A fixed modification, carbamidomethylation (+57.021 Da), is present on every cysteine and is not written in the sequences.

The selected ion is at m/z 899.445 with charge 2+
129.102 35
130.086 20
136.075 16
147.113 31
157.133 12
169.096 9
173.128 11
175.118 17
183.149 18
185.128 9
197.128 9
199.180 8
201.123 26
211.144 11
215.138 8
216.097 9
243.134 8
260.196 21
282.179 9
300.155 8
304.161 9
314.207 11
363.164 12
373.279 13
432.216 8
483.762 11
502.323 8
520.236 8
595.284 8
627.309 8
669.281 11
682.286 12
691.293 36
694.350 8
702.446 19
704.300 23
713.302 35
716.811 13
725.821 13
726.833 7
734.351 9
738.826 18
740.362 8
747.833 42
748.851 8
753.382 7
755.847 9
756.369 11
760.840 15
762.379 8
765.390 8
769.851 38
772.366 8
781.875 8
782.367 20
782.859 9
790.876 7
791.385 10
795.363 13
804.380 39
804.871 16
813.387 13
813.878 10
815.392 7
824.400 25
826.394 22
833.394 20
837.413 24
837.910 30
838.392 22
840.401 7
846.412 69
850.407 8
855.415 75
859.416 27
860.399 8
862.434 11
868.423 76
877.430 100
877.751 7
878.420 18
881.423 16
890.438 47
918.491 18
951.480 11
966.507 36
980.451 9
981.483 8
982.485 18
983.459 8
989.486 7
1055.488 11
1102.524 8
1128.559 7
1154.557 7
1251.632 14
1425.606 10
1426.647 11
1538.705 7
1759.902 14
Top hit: ETTNTPVSLDSIELIK, carrying a calcium ion in place of two protons (+37.947 Da) at an undetermined site
Posterior probability: 40%
Precursor neutral mass: 1796.875 Da
Ions assigned: 855.42 [y7], 890.44 [precursor-18(2+)], 129.10 [y1-18], 147.11 [y1], 837.41 [y7-18], 838.39 [y7-17], 826.39 [y15-17(2+)], 260.20 [y2], 130.09 [y1-17], 702.45 [y6], 1251.63 [y11], 373.28 [y3], 951.48 [y8-17], 1425.61 [b13], 502.32 [y4], 1538.71 [b14]

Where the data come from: Sample species: Bacillus atrophaeus ATCC 9372. Conditions of this sample: strain: ATCC 9372; material: spores; extract: SDS-PAGE single band, trypsin digest. The digestion used trypsin. Analysis was carried out on Q Exactive HF.